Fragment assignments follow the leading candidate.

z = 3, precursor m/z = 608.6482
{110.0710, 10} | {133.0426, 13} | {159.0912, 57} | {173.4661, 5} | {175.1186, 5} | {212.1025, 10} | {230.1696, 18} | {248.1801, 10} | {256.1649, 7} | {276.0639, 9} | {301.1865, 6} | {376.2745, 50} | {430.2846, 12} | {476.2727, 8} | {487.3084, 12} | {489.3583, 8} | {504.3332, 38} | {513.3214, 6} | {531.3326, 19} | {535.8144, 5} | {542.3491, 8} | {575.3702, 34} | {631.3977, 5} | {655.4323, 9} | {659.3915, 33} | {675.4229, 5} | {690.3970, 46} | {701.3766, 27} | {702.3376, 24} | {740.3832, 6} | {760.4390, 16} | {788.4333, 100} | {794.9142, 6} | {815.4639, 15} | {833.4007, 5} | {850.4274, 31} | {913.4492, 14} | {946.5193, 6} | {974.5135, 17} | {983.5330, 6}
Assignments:
immonium C(cam) 133.0426
immonium W 159.0912
tag ion 230.1696
int. C(cam)D 276.0639
y1 376.2745
b2 430.2846
y2-NH3 487.3084
y2 504.3332
b3-H2O 513.3214
b3 531.3326
y3 575.3702
a4 631.3977
b4 659.3915
y4 690.3970
a5 760.4390
b5 788.4333
y5-NH3 833.4007
y5 850.4274
a6 946.5193
b6 974.5135
What it could be:
* (tmt)-SITQEWC(cam)DAQK(tmt) (99%)
Modified residues: a TMT 6/10/11-plex tag on the N-terminus, carbamidomethylation on C7 and a TMT 6/10/11-plex tag on K11; Chemical formula: C73[13C]8H128N18[15N]2O25S; Theoretical neutral mass: 1822.9289 Da; Explained intensity: 73%; Bond coverage: 9 of 10; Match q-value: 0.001; Protein: Glucanase (CTHT_0031000, G0S477); Protein positions: 347-357; Organism: Chaetomium thermophilum; Neutral mass: 1822.923 Da; Residues whose order the peaks leave open: S1-I2

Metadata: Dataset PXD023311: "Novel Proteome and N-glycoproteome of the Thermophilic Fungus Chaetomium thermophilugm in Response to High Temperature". The sample was prepared from Thermochaetoides thermophila. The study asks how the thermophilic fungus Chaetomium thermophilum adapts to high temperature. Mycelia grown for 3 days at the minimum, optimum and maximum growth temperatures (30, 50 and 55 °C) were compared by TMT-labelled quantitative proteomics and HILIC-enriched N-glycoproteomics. Conditions of this sample: strain: CGMCC 3.17990; material: mycelium; medium: CCM medium; time: 3 days growth; temperature: 30, 50 and 55 °C mixed in one TMT set; fraction: 14. Digestion was done with trypsin. Fragmentation by HCD; spectra measured on Q Exactive Plus.